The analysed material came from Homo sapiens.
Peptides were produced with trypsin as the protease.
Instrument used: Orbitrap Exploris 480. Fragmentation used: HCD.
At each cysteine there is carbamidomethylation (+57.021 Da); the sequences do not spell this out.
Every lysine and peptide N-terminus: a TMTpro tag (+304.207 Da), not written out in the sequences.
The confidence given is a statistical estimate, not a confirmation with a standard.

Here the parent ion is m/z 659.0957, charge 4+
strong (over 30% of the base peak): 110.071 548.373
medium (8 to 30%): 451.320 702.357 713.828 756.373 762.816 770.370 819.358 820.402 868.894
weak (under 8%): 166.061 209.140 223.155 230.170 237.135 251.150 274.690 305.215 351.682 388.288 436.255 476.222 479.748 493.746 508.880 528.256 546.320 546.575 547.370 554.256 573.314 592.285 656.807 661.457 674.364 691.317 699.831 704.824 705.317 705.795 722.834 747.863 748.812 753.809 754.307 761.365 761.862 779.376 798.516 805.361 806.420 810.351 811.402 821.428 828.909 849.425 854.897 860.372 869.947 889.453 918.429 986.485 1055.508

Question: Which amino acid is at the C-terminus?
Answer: The residue is lysine (K).

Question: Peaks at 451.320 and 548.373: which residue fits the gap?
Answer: Gap 97.053: proline (P), residue mass 97.053.

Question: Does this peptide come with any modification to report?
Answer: Yes, this peptide has phosphorylation on S6.

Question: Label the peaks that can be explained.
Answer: 451.320 y1; 548.373 y2; 274.690 y2++; 661.457 y3; 798.516 y4; 436.255 b1; 573.314 b2; 702.357 b3; 351.682 b3++; 849.425 b4; 986.485 b5; 493.746 b5++; 705.795 b8++; 762.816 b9++; 508.880 b9+++; 819.358 b10++; 546.575 b10+++; 868.894 b11++; 918.429 b12++; 1055.508 b6-H3PO4; 528.256 b6-H3PO4++; 592.285 b7-H3PO4++; 656.807 b8-H3PO4++; 713.828 b9-H3PO4++; 753.809 b9-H2O++; 754.307 b9-NH3++; 770.370 b10-H3PO4++; 810.351 b10-H2O++; 860.372 b11-NH3++; 674.364 a3; 821.428 a4; 209.140 internal-VH-CO; 223.155 internal-HI-CO; 237.135 internal-VH; 251.150 internal-HI; 110.071 imm H; 305.215 whole tag

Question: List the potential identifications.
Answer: MHEFHS(+79.97)QENLVVHIPK (confidence 99%)